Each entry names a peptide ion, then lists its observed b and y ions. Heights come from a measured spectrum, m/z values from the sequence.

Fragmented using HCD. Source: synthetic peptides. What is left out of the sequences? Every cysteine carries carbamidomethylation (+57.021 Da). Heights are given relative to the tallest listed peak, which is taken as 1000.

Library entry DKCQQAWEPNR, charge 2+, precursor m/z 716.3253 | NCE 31
175.12; 110 "y1"
244.13; 180 "b2"
289.16; 20 "y2"
386.21; 1000 "y3"
404.16; 240 "b3"
515.26; 460 "y4"
532.22; 90 "b4"
594.76; 70 "y9(2+)"
658.81; 240 "y10(2+)"
660.28; 70 "b5"
701.34; 610 "y5"
731.31; 80 "b6"
772.37; 680 "y6"
900.43; 520 "y7"
917.39; 70 "b7"
1028.49; 500 "y8"
1046.44; 160 "b8"
1188.52; 610 "y9"

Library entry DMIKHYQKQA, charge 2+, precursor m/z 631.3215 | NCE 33
218.11; 570 "y2"
247.07; 910 "b2"
346.21; 470 "y3"
360.16; 200 "b3"
387.70; 60 "y6(2+)"
451.75; 170 "y7(2+)"
458.72; 30 "b7(2+)"
474.27; 140 "y4"
508.29; 220 "y8(2+)"
522.77; 630 "b8(2+)"
586.80; 1000 "b9(2+)"
625.31; 110 "b5"
637.33; 160 "y5"
774.39; 440 "y6"
788.38; 330 "b6"
902.48; 300 "y7"
916.43; 400 "b7"
1015.57; 80 "y8"
1044.53; 220 "b8"

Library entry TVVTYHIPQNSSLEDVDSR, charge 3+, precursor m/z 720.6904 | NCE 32
175.12; 70 "y1"
201.12; 770 "b2"
262.15; 700 "y2"
300.19; 70 "b3"
377.18; 80 "y3"
476.25; 230 "y4"
591.27; 290 "y5"
620.82; 30 "b11(2+)"
673.81; 80 "y12(2+)"
701.36; 160 "b6"
720.32; 600 "y6"
814.45; 260 "b7"
833.40; 250 "y7"
920.43; 290 "y8"
980.47; 120 "y17(2+)"
1007.46; 180 "y9"
1039.56; 60 "b9"
1121.51; 140 "y10"
1346.62; 1000 "y12"
1459.70; 70 "y13"

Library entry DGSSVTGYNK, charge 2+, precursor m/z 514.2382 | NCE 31
147.11; 110 "y1"
173.06; 290 "b2"
260.09; 130 "b3"
261.16; 270 "y2"
341.18; 20 "y6(2+)"
347.12; 30 "b4"
424.22; 100 "y3"
446.19; 30 "b5"
481.24; 340 "y4"
547.24; 40 "b6"
582.29; 1000 "y5"
681.36; 350 "y6"
768.39; 370 "y7"
855.42; 170 "y8"
912.44; 60 "y9"

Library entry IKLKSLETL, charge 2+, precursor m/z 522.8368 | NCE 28
132.10; 220 "y1"
233.15; 470 "y2"
242.19; 300 "b2"
355.27; 70 "b3"
362.19; 30 "y3"
406.77; 50 "b7(2+)"
457.29; 310 "b8(2+)"
466.29; 420 "y8(2+)"
483.37; 60 "b4"
562.31; 20 "y5"
570.40; 30 "b5"
683.48; 80 "b6"
690.40; 160 "y6"
803.49; 1000 "y7"
812.52; 420 "b7"
913.57; 290 "b8"
931.58; 230 "y8"

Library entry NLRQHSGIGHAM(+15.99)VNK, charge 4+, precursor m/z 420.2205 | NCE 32
147.11; 660 "y1"
261.16; 520 "y2"
325.18; 730 "b5(2+)"
360.22; 420 "y3"
367.53; 1000 "b10(3+)"
368.70; 550 "b6(2+)"
384.24; 360 "b3"
386.69; 370 "y7(2+)"
391.21; 920 "b11(3+)"
397.21; 450 "b7(2+)"
440.22; 640 "b12(3+)"
471.74; 290 "y9(2+)"
482.26; 990 "b9(2+)"
507.26; 290 "y4"
511.26; 100 "b14(3+)"
512.29; 480 "b4"
515.26; 480 "y10(2+)"
550.79; 800 "b10(2+)"
578.30; 520 "y5"
586.31; 420 "b11(2+)"
649.35; 260 "b5"
659.83; 330 "b12(2+)"
709.36; 140 "b13(2+)"
736.38; 100 "b6"
772.38; 280 "y7"
906.49; 130 "b8"
963.51; 320 "b9"

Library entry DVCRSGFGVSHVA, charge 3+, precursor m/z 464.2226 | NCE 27
189.12; 40 "y2"
215.10; 140 "b2"
256.64; 20 "y5(2+)"
285.16; 10 "y6(2+)"
326.18; 60 "y3"
338.15; 20 "b6(2+)"
358.69; 40 "y7(2+)"
411.68; 10 "b7(2+)"
413.21; 150 "y4"
508.77; 70 "y10(2+)"
512.28; 40 "y5"
531.23; 20 "b4"
569.30; 250 "y6"
588.78; 1000 "y11(2+)"
601.77; 20 "b11(2+)"
618.27; 20 "b5"
638.32; 30 "y12(2+)"
675.29; 190 "b6"
716.37; 30 "y7"
773.39; 10 "y8"
822.36; 30 "b7"
879.38; 40 "b8"

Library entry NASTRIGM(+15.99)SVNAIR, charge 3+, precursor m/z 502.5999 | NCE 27
175.12; 30 "y1"
186.09; 130 "b2"
359.24; 20 "y3"
473.28; 230 "y4"
566.82; 20 "y10(2+)"
572.35; 30 "y5"
617.34; 190 "y11(2+)"
643.35; 20 "b6"
659.38; 50 "y6"
660.86; 1000 "y12(2+)"
696.37; 210 "y13(2+)"
863.44; 10 "y8"

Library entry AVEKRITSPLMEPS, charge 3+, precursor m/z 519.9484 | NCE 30
106.05; 60 "y1"
171.11; 60 "b2"
203.10; 1000 "y2"
300.16; 10 "b3"
443.26; 20 "b8(2+)"
491.79; 60 "b9(2+)"
548.33; 290 "b10(2+)"
613.85; 220 "b11(2+)"
678.37; 310 "b12(2+)"
885.52; 30 "b8"
1095.65; 50 "b10"
1226.69; 20 "b11"

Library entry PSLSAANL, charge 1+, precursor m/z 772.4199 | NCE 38
132.10; 10 "y1"
185.09; 1000 "b2"
246.14; 120 "y2"
298.18; 400 "b3"
317.18; 30 "y3"
385.21; 410 "b4"
456.25; 180 "b5"
527.28; 100 "b6"
641.33; 20 "b7"

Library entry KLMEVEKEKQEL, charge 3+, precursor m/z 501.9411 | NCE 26
132.10; 50 "y1"
242.19; 10 "b2"
387.72; 30 "y6(2+)"
501.78; 190 "y8(2+)"
502.27; 1000 "b4"
517.30; 20 "y4"
558.31; 30 "b9(2+)"
566.30; 30 "y9(2+)"
601.34; 20 "b5"
622.34; 50 "b10(2+)"
631.82; 150 "y10(2+)"
646.34; 30 "y5"
686.86; 70 "b11(2+)"
688.36; 200 "y11(2+)"
730.38; 20 "b6"
774.44; 30 "y6"
903.48; 20 "y7"

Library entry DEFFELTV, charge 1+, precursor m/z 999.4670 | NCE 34
219.13; 110 "y2"
245.08; 870 "b2"
332.22; 20 "y3"
392.15; 1000 "b3"
539.21; 200 "b4"
668.26; 110 "b5"
781.34; 20 "b6"
882.39; 10 "b7"

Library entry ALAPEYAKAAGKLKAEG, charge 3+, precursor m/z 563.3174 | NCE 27
185.13; 440 "b2"
256.17; 140 "b3"
404.21; 20 "y4"
517.30; 30 "y5"
522.31; 20 "y11(2+)"
603.85; 70 "y12(2+)"
668.37; 90 "y13(2+)"
702.41; 30 "y7"
716.89; 1000 "y14(2+)"
752.41; 740 "y15(2+)"
773.45; 20 "y8"
808.95; 30 "y16(2+)"
844.49; 30 "y9"
972.58; 10 "y10"

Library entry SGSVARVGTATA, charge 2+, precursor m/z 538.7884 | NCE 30
145.06; 250 "b2"
191.10; 900 "y2"
232.09; 450 "b3"
262.14; 120 "y3"
331.16; 160 "b4"
408.22; 160 "b9(2+)"
494.26; 80 "b11(2+)"
558.30; 250 "b6"
657.37; 310 "b7"
675.38; 270 "y7"
714.39; 140 "b8"
746.42; 980 "y8"
815.44; 270 "b9"
845.48; 290 "y9"
886.47; 1000 "b10"
932.52; 200 "y10"
987.52; 110 "b11"